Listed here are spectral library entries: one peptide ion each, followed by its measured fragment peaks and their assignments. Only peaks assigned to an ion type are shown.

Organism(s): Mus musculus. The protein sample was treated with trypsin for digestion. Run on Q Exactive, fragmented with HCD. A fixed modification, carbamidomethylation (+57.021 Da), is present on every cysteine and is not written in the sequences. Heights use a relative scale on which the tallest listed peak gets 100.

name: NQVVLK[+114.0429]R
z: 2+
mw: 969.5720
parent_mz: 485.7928
msms:
  - [728.479, 100.00, "y5+"]
  - [629.409, 94.78, "y4+"]
  - [243.109, 87.50, "b2+"]
  - [86.097, 71.48, "imm. L/I"]
  - [72.081, 53.86, "imm. V"]
  - [226.082, 44.75, "b2-NH3+"]
  - [530.340, 35.35, "y3+"]
  - [87.056, 35.28, "a1+"]
  - [342.177, 25.71, "b3+"]
  - [175.119, 23.46, "y1+"]
  - [417.256, 13.20, "y2+"]
  - [84.045, 11.47, "imm. Q-NH3"]
  - [101.071, 10.16, "imm. Q"]
  - [215.114, 8.45, "a2+"]
  - [477.279, 5.26, "precursor-NH3++"]
  - [390.227, 3.86, "b6-NH3++"]
  - [325.147, 3.67, "b3-NH3+"]
  - [228.134, 3.35, "internal QV"]
Certainty: very high, 99%